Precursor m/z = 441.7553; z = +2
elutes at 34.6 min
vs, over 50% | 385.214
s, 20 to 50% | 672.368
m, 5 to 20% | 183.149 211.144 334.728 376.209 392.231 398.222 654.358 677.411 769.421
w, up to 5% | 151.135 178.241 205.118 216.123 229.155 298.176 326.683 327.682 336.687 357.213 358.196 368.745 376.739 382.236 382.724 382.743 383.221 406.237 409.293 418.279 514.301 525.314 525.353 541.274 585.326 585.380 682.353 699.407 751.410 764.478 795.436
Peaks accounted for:
358.20 y3
514.30 y4
672.37 y6
336.69 y6^2
769.42 y7
385.21 y7^2
211.14 b2
298.18 b3
525.31 b5
751.41 b7
376.21 b7^2
654.36 y6-H2O
327.68 y6-H2O^2
183.15 a2
Proposed sequence: LPSARPEL [firm]
PTMs: none
Elemental formula: C39H67N11O12
Theoretical neutral mass: 881.4971 Da
Bonds covered: 6 of 7
Protein match: Dual E2 ubiquitin-conjugating enzyme/E3 ubiquitin-protein ligase BIRC6 (BIRC6, Q9NR09)
Location: 263-270
Order taken from the database: P6-E7

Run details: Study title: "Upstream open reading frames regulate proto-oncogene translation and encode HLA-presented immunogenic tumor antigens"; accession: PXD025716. Taxonomy: Homo sapiens. Recorded for this sample: material: CD34-enriched hematopoietic progenitor cells from mobilized blood; clinical group: benign (no hematological malignancy); extract: HLA class I peptides (W6/32 immunoaffinity); method: nano-LC-MS/MS, Orbitrap Fusion Lumos, CID, positive. The analysis was done without digesting the sample with a protease. Fragmentation = CID.